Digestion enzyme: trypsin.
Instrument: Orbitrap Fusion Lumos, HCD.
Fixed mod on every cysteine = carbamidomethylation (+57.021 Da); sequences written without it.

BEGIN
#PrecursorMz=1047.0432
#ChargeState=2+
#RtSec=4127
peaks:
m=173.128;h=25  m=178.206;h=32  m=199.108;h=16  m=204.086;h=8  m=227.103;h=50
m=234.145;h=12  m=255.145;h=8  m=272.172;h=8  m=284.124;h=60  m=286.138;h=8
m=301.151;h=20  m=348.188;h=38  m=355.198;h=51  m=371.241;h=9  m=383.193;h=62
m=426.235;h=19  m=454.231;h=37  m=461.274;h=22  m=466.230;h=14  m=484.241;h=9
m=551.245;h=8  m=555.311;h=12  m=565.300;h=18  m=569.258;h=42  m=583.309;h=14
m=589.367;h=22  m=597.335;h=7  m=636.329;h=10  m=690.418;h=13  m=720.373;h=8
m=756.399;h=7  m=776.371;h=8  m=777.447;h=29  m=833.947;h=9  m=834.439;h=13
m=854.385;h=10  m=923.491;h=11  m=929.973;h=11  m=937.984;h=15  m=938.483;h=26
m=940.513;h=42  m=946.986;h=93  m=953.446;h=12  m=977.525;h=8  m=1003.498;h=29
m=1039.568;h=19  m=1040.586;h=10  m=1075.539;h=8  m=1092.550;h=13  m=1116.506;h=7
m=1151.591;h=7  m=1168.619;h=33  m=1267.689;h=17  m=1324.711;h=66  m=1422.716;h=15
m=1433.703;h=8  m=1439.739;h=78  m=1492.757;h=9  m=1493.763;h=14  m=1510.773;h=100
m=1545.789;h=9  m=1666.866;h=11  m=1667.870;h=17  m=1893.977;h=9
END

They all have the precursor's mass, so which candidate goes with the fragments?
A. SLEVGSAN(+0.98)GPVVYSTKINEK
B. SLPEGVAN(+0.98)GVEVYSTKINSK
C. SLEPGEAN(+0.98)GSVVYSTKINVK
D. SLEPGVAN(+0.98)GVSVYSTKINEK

SLPEGVAN(+0.98)GVEVYSTKINSK, listed as B.

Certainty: 0.99
Peak annotations:
173.128 a2
199.108 int PE-CO
227.103 int PE
234.145 y2
284.124 int PEG
286.138 int EGV
348.188 y3
383.193 int PEGV
454.231 int PEGVA
461.274 y4
466.230 b5-H2O
484.241 b5
555.311 a6
565.300 b6-H2O
569.258 int PEGVAN(+0.98)
583.309 b6
589.367 y5
690.418 y6
720.373 y13++
777.447 y7
923.491 y8-NH3
937.984 y18-H2O++
938.483 y18-H2O++ iso1
940.513 y8
946.986 y18++
1151.591 y10-NH3
1168.619 y10
1267.689 y11
1324.711 y12
1422.716 y13-NH3
1439.739 y13
1492.757 y14-H2O
1493.763 y14-H2O iso1
1510.773 y14
1666.866 y16
1667.870 y16 iso1